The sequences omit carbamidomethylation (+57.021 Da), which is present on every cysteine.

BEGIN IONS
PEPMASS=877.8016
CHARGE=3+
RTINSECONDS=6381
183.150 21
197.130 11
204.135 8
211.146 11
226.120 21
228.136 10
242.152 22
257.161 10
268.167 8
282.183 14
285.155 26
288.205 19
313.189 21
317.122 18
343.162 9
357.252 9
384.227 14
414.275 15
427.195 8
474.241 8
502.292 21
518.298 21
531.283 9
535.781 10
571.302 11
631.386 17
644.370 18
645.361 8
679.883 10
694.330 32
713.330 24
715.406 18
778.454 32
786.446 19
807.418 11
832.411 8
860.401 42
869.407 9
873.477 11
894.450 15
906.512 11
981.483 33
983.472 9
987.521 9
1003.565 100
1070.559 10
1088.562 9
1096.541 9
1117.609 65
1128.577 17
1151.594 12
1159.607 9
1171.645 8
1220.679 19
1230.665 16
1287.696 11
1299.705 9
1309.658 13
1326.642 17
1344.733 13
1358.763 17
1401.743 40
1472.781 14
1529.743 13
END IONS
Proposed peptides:
1. KSDSLLAASGGTAAGGGINPQFLTELR, probability 99%
Chemical formula: C113H187N33O39; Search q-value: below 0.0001; Protein's organism: Bombyx mori; Precursor neutral mass: 2630.383 Da; Order taken from the database: K1-L5, G17-I18, T24-E25, L26-R27
Peak identities:
ion	m/z
y8	1003.565
y9	1117.609
y13	1401.743
y6	778.454
y8(2+)	502.292
y4	518.298
internal PQ	226.120
b8	786.446
y2	288.205
b6	644.370
b7	715.406
y5	631.386
y14	1472.781
y12	1344.733
y11	1287.696
b13-H2O(2+)	571.302
y7	906.512
b9	873.477
b12-H2O	1070.559
b12-H2O(2+)	535.781
internal IN	228.136
b13	1159.607
b5	531.283
b12	1088.562
b11	987.521

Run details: This one is from Bombyx mori. Sample conditions: material: whole animal; time: egg, freshly laid (white); stage: egg. Proteins were digested with trypsin. Instrument: Orbitrap Exploris 480, HCD.